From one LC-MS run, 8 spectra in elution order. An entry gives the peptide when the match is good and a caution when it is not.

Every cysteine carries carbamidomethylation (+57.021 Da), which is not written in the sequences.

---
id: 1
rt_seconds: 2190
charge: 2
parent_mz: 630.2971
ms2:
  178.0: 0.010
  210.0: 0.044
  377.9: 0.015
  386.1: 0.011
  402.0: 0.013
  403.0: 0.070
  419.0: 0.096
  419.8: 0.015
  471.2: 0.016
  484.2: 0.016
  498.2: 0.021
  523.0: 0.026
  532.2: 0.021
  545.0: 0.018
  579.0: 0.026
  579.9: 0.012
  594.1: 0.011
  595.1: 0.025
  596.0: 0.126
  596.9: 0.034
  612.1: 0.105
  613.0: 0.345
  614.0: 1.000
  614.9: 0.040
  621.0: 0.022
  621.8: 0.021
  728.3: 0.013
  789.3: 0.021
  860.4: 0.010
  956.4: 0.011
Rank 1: [+42.0106]-ATANADAAEVER (very likely)
Chemical formula: C50H82N16O22
Theoretical neutral mass: 1258.5790 Da
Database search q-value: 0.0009
Neutral mass: 1258.580 Da
Peak annotations: 403.0 [y3], 471.2 [b5], 532.2 [y4], 789.3 [y7]

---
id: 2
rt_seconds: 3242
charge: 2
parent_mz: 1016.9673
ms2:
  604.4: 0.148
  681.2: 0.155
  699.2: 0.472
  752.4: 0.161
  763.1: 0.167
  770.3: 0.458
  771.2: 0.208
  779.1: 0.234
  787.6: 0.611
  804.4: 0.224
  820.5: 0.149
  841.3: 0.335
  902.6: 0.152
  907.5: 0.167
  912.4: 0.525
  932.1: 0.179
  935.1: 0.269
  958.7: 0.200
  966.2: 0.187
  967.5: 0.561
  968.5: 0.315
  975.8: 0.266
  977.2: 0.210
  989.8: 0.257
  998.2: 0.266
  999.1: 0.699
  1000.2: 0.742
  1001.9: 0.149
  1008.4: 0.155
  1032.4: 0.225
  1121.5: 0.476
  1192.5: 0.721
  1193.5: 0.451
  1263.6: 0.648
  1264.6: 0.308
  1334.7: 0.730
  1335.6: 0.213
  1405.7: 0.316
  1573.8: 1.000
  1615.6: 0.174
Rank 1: DASADPAAAAADTTSLADAEAK (very likely)
Chemical formula: C82H133N23O37
Theoretical neutral mass: 2031.9233 Da
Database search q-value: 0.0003
Neutral mass: 2031.920 Da
Peak annotations: 604.4 [y6], 681.2 [b8-H2O], 699.2 [b8], 752.4 [b9-H2O], 770.3 [b9], 771.2 [b9 iso1], 787.6 [y17++], 804.4 [y8], 841.3 [b10], 912.4 [b11], 1121.5 [y11], 1192.5 [y12], 1193.5 [y12 iso1], 1263.6 [y13], 1264.6 [y13 iso1], 1334.7 [y14], 1335.6 [y14 iso1], 1405.7 [y15], 1573.8 [y17], 1615.6 [b18]

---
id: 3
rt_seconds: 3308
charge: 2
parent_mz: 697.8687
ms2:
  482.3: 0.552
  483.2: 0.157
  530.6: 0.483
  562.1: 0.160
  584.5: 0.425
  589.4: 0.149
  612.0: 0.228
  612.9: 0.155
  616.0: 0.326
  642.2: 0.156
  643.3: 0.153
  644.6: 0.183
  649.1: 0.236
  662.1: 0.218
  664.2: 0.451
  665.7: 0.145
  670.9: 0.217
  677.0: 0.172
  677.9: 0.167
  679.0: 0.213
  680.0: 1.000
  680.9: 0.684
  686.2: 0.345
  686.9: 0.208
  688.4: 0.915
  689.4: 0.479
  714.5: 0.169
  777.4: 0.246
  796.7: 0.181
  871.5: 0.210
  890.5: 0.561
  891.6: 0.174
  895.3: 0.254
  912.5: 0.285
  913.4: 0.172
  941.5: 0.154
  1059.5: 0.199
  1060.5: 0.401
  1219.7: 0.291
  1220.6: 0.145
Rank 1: YAGNVIIFSPDAK (very likely)
Chemical formula: C65H99N15O19
Theoretical neutral mass: 1393.7242 Da
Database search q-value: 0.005
Neutral mass: 1393.723 Da
Peak annotations: 664.2 [y6], 688.4 [p-H2O++], 777.4 [y7], 890.5 [y8], 891.6 [y8 iso1]

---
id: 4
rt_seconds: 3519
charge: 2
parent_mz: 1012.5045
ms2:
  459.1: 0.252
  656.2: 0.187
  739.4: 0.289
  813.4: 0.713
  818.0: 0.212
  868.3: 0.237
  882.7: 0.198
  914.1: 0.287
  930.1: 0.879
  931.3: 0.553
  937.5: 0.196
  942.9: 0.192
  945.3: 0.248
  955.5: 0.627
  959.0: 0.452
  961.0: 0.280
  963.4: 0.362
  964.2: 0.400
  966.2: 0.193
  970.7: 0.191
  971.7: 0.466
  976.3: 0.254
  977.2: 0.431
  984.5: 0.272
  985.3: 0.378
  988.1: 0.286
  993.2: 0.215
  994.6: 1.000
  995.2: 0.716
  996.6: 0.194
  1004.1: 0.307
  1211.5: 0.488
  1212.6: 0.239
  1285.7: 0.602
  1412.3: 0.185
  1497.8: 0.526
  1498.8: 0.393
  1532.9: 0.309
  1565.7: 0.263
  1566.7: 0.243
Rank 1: NFQHPDPYIVPWAPGGTK (very likely)
Chemical formula: C96H134N24O25
Theoretical neutral mass: 2022.9952 Da
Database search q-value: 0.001
Neutral mass: 2022.994 Da
Peak annotations: 459.1 [y5], 739.4 [b6], 813.4 [y8], 818.0 [y15++], 955.5 [y17++], 1211.5 [b10], 1212.6 [b10 iso1], 1285.7 [y12], 1497.8 [y14], 1498.8 [y14 iso1], 1565.7 [b13], 1566.7 [b13 iso1]

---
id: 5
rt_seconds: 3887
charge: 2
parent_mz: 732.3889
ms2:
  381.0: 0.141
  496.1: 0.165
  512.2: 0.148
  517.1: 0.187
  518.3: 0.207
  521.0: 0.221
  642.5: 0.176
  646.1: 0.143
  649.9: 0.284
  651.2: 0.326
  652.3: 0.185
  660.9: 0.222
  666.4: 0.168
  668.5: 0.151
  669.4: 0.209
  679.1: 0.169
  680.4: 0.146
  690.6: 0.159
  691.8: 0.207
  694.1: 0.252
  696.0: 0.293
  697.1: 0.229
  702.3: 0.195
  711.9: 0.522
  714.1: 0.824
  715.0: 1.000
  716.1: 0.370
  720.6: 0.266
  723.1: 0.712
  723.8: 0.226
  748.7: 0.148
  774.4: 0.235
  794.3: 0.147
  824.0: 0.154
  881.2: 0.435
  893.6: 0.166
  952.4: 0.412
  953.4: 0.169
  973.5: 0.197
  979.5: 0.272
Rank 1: EVVAIASNALDSFK (very likely)
Chemical formula: C65H106N16O22
Theoretical neutral mass: 1462.7668 Da
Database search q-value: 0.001
Neutral mass: 1462.763 Da
Peak annotations: 381.0 [y3 or b4-H2O], 496.1 [y4], 512.2 [b5], 680.4 [y6], 723.1 [p-H2O++], 794.3 [y7], 881.2 [y8], 952.4 [y9], 953.4 [y9 iso1]

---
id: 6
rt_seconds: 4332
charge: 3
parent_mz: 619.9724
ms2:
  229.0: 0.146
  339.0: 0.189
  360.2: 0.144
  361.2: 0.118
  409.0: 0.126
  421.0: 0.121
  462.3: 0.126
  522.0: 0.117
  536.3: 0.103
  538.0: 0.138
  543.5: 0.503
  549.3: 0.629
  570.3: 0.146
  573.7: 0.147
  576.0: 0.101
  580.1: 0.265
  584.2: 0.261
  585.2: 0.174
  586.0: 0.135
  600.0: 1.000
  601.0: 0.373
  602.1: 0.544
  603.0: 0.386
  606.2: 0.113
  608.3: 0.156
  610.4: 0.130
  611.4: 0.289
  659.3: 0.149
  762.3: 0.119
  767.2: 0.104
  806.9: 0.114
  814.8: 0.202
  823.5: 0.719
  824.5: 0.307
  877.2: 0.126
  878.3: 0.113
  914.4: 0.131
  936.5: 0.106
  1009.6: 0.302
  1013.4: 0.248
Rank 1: VLPYADYIFGNETEAR (very likely)
Chemical formula: C85H124N20O27
Theoretical neutral mass: 1856.8945 Da
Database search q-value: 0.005
Neutral mass: 1856.895 Da
Peak annotations: 360.2 [y6++], 462.3 [y8++], 570.3 [b10++], 600.0 [y10++], 659.3 [b6], 806.9 [b14++], 823.5 [y14++]

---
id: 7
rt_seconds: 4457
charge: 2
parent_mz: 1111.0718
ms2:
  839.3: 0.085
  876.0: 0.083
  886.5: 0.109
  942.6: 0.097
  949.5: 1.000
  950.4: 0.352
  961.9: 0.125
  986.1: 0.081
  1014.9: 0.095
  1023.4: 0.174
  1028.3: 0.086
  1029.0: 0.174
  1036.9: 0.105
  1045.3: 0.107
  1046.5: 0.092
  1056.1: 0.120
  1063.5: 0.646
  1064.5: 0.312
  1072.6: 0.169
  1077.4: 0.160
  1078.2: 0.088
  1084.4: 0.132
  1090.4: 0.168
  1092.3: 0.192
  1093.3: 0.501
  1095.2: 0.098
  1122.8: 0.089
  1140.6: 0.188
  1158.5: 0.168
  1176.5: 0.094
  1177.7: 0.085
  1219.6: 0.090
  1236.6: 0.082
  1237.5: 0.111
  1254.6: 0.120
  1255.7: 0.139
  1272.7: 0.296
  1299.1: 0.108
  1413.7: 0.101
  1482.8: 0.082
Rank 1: SIVGSVTSSNLLNPQDDLSFK (toss-up)
Neutral mass: 2220.129 Da
Peak annotations: 949.5 [y8], 950.4 [y8 iso1], 1063.5 [y9], 1064.5 [y9 iso1], 1140.6 [b12-H2O], 1158.5 [b12 or y10-H2O], 1176.5 [y10], 1177.7 [y10 iso1], 1254.6 [b13-H2O], 1255.7 [b13-NH3], 1272.7 [b13]

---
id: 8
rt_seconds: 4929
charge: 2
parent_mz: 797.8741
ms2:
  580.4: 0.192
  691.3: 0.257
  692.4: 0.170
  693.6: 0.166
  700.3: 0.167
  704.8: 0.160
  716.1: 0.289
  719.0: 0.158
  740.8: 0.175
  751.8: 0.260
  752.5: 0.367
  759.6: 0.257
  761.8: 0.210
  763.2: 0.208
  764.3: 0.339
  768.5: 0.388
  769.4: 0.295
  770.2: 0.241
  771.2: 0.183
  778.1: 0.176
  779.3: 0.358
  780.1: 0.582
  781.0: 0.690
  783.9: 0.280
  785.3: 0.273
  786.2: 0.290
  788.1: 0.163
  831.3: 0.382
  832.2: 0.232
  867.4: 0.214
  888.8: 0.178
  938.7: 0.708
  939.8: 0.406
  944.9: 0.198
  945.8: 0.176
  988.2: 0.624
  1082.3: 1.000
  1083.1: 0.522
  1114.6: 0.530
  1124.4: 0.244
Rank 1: DELLQEVEEFGMR (likely)
Neutral mass: 1593.734 Da
Peak annotations: 768.5 [y6], 867.4 [y7], 1124.4 [y9]

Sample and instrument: enzyme=trypsin. Fragmentation = CID. Expect fragment mass errors of up to 0.5 m/z.